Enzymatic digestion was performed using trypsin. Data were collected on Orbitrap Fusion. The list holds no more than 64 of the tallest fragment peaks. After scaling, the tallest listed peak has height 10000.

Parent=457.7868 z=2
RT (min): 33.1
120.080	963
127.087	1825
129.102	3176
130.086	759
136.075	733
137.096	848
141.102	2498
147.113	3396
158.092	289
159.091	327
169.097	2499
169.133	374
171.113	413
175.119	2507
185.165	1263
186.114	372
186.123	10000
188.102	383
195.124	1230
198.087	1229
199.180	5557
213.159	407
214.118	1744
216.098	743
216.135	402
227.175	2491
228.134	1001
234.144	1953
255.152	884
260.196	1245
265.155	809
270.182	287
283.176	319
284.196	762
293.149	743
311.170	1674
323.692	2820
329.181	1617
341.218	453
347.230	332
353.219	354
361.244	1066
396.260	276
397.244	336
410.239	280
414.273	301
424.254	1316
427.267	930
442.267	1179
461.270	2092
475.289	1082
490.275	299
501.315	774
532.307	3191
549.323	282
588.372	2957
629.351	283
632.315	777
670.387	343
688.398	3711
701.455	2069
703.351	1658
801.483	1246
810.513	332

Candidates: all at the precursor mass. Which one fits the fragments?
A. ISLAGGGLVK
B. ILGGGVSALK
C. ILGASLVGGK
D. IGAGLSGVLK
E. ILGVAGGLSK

Option E. Looking at matched b and y ions, we get 3 for A, 7 for B, 6 for C, 4 for D and 9 for E.

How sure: 99%
Assigned peaks: 129.102: y1-H2O; 130.086: y1-NH3; 147.113: y1; 199.180: a2; 216.135: y2-H2O; 227.175: b2; 228.134: GVA internal; 234.144: y2; 270.182: LGV internal; 284.196: b3; 341.218: LGVA internal; 347.230: y3; 461.270: y5; 532.307: y6; 670.387: y8-H2O; 688.398: y8; 801.483: y9